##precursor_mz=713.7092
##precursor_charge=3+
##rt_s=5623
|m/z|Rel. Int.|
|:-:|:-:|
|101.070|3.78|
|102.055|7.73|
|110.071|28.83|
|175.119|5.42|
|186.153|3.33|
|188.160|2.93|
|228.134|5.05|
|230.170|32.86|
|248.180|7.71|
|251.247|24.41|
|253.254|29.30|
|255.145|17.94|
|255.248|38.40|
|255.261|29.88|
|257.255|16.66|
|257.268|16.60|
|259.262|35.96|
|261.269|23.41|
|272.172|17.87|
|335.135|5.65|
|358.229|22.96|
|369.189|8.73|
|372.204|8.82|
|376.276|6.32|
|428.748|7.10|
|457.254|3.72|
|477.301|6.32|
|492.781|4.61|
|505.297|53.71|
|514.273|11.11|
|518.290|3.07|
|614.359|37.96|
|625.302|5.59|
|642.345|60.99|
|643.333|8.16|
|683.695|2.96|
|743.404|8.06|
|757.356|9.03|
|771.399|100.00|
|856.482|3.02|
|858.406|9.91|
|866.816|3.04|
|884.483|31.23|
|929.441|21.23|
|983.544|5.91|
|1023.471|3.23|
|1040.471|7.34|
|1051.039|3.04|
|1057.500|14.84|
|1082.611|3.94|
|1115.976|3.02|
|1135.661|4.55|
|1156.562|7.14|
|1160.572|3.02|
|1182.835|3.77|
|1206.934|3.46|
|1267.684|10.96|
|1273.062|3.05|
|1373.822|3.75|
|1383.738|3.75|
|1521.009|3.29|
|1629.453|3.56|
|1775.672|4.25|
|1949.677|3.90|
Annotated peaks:
771.399	b_4
505.297	b_2
614.359	a_3
230.170	whole tag
884.483	b_5
110.071	immonium H
358.229	b_1
929.441	y_9
255.145	y_2-NH3
272.172	y_2
1057.500	y_10
514.273	y_5
858.406	y_8
757.356	y_7
369.189	y_3-NH3
743.404	a_4
102.055	immonium E
1040.471	y_10-NH3
1156.562	y_11
477.301	a_2
983.544	b_6
625.302	y_6-NH3
175.119	y_1
228.134	VQ internal
1082.611	b_7
101.070	immonium Q
457.254	y_4
856.482	a_5
Leading candidate: (tmt)-QFHEIVVQATDQGANPR [almost certain]
Molecular formula: C90[13C]4H148N27[15N]O29
Calculated mass: 2138.1072 Da
Error: -0.6 ppm
Bond coverage: 13 of 16
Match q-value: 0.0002
Observed mass: 2138.106 Da
Stretches of unproven order: H3-E4, D11-Q12, A14-N15

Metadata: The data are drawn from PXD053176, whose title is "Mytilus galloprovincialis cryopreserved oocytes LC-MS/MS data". The sample derives from Mytilus galloprovincialis. Sample conditions: material: oocytes; multiplexed conditions: seawater control, DMSO 1.5 M, ethylene glycol 1.5 M, each cryoprotectant with flash freezing or monitored slow freezing; fraction: 5. Proteins were digested with trypsin. Instrument | LTQ Orbitrap Elite.